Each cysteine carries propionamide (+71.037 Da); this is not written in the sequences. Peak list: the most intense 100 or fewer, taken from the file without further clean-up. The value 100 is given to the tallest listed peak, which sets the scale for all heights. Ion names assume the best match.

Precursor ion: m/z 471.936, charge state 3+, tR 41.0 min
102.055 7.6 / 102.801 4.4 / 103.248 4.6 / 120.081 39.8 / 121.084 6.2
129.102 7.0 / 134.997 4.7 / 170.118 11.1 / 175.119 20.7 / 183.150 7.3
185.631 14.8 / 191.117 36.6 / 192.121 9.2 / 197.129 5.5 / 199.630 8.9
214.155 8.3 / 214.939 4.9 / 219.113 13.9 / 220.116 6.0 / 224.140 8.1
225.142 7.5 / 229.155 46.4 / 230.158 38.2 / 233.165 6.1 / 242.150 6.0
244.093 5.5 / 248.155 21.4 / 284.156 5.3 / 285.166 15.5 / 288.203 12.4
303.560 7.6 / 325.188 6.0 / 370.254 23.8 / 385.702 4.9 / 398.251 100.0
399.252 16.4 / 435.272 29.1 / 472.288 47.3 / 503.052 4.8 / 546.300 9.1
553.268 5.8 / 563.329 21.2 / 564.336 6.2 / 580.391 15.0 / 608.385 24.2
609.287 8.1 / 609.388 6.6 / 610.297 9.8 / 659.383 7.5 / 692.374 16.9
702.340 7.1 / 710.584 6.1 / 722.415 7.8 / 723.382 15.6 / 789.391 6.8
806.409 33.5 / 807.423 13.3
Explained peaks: Imm-E at 102.055; Imm-F at 120.081; Imm-F isotope at 121.084; y1 at 175.119; b3-NH3^2 at 191.117; b3^2 at 199.630; internal-QI-CO at 214.155; internal-QI at 242.150; internal-NE at 244.093; b4^2 at 248.155; b2 at 285.166; y2 at 288.203; internal-PLN at 325.188; a3 at 370.254; b3 at 398.251; b3 isotope at 399.252; y3 at 435.272; y4-NH3 at 546.300; y4 at 563.329; y4 isotope at 564.336; a5 at 580.391; b5 at 608.385; b5 isotope at 609.388; y5 at 692.374; y6-NH3 at 789.391; y6 at 806.409
Sequence: RQIPLNEQFLR
Confidence: 0.99
Elemental formula: C63H104N20O17 | Calculated mass: 1412.7888 Da | Cleavages seen: 9 of 10 | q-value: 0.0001 | Precursor neutral mass: 1412.786 Da

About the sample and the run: This one is from Bos taurus. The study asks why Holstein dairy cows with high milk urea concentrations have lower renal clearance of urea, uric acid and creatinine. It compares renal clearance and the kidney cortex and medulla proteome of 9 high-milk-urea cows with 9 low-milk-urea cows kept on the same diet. Conditions of this sample: strain: German Holstein; material: kidney cortex and medulla; medium: total mixed ration, 15% crude protein. Peptides were generated by digestion with trypsin. The mass spectrometer was Q Exactive HF.